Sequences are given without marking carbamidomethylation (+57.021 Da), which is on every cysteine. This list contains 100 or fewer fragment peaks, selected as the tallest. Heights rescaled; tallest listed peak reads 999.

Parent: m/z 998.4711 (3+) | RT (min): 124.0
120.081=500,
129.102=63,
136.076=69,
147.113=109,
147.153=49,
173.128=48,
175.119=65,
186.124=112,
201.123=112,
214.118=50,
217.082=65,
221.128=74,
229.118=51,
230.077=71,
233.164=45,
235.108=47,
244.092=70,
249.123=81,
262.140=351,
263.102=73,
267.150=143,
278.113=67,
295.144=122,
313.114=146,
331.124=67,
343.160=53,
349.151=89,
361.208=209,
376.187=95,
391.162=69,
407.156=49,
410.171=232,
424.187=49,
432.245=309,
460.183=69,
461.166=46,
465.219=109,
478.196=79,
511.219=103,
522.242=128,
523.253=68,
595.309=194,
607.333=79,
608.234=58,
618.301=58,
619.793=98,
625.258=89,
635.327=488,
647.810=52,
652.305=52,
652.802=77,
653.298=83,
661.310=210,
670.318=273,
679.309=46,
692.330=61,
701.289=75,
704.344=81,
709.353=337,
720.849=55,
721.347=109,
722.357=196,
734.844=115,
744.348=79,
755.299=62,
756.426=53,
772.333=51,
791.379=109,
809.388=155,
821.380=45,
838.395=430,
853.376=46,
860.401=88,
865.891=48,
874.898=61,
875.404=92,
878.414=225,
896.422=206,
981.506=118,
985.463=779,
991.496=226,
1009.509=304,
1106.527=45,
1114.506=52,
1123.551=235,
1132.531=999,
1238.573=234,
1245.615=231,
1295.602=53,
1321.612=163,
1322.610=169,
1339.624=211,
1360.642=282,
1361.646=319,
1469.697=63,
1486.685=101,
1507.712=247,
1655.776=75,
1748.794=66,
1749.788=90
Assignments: immonium F (120.081), y1-H2O (129.102), immonium Y (136.076), y1 (147.113), int IS-CO (173.128), a2 (186.124), int IS (201.123), b2 (214.118), int DT (217.082), int TF-CO (221.128), int DI (229.118), int ND (230.077), int YA (235.108), int EN (244.092), int TF (249.123), y2 (262.140), int FD (263.102), int FF-CO (267.150), int NY (278.113), int FF (295.144), int NDT-H2O (313.114), int NDT (331.124), int LND (343.160), int NYA (349.151), y3 (361.208), int FDI (376.187), int FEN (391.162), int ENY (407.156), int FFD (410.171), int FFE (424.187), y4 (432.245), b4 (465.219), int NDTF (478.196), int DTFF (511.219), b5 (522.242), int FFDI (523.253), y5 (595.309), a6 (607.333), b6-NH3 (618.301), b12(2+) (619.793), b6 (635.327), b13-H2O(2+) (661.310), b13(2+) (670.318), y6-NH3 (692.330), b7-H2O (704.344), y6 (709.353), b7 (722.357), b14-H2O(2+) (734.844), b8-H2O (791.379), b8 (809.388), y7 (838.395), b16-H2O(2+) (865.891), b16(2+) (874.898), b16(2+) isotope (875.404), y14(2+) (878.414), b9 (896.422), a10 (981.506), y8 (985.463), b10-H2O (991.496), b10 (1009.509), b11-NH3 (1106.527), b11 (1123.551), y9 (1132.531), b12 (1238.573), y10 (1245.615), b13-H2O (1321.612), b13-NH3 (1322.610), b13 (1339.624), y11 (1360.642), y11 isotope (1361.646), b14 (1486.685), y12 (1507.712), b16 (1748.794), b16 isotope (1749.788)
Putative peptide: NVNHGISSSLNDTFFDIFFENYAVDK
Reliability: 99%
PTMs: none
Elemental formula: C136H193N33O44
Monoisotopic mass: 2992.3879 Da
Backbone bonds with an ion: 23 of 25
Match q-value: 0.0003
Protein match: RNA-binding protein RMD9-like, mitochondrial (YBR238C, P38330)
Location: 451-476
Neutral mass: 2992.391 Da
Order not fixed by the main ion series: N1-V2, N3-H4

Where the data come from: The sample is from Saccharomyces cerevisiae. The sample: material: recombinant full-length Sgo1 with condensin holo-complex; treatment: BS3 crosslinking; extract: gel band, GluC then trypsin digest. Digested with trypsin. The experiment used Orbitrap Fusion Lumos as its mass spectrometer.